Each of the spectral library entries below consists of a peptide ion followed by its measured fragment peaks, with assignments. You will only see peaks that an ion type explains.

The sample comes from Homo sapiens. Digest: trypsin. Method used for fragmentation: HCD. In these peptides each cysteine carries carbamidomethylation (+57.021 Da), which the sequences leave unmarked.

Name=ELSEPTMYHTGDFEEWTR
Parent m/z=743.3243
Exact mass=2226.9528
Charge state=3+
M/Z, I(rel), ion
102.055, 39, a1
110.072, 15, H immonium
120.081, 32, F immonium
136.076, 41, Y immonium
159.092, 14, W immonium
171.113, 10, internal-PT-CO
175.119, 14, y1
189.087, 13, internal-SE-CO
199.071, 37, internal-SE-H2O
199.107, 12, internal-PT
201.124, 13, internal-LS
215.139, 100, a2
217.082, 35, internal-SE
225.123, 21, b2-H2O
243.134, 25, b2
312.158, 20, b3-H2O
462.246, 8, y3
630.273, 11, y10-H2O++
639.282, 10, y10++
786.326, 8, y12++
867.395, 10, y6
876.376, 13, y14-H2O++
876.880, 15, y14-H2O++ M+1
885.384, 64, y14++
885.885, 76, y14++ M+1
941.399, 9, y15-NH3++
993.419, 21, y16++
1039.446, 12, y8
1140.497, 16, y9
1277.556, 12, y10
Conf.: confident

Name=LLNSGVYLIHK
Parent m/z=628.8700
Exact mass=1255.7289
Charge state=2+
M/Z, I(rel), ion
129.102, 12, y1-H2O
147.112, 15, y1
199.180, 100, a2
227.174, 34, b2
228.134, 10, internal-LN
266.161, 8, y2-H2O
284.170, 28, y2
397.254, 11, y3
506.781, 8, y9-H2O++
515.787, 15, y9++
572.327, 15, y10++
673.402, 36, y5
772.478, 8, y6
829.483, 22, y7
916.525, 30, y8
1030.565, 100, y9
1143.659, 9, y10
Conf.: confident

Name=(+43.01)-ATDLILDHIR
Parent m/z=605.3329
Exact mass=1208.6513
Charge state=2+
M/Z, I(rel), ion
288.202, 10, y2
313.114, 30, b3-H2O
330.165, 11, internal-TDL
331.124, 52, b3
416.214, 9, a4
425.261, 36, y3
440.271, 13, y7++
444.207, 28, b4
540.287, 36, y4
548.309, 12, y9++
653.371, 100, y5
766.455, 80, y6
879.542, 24, y7
994.567, 26, y8
1095.612, 9, y9
Conf.: confident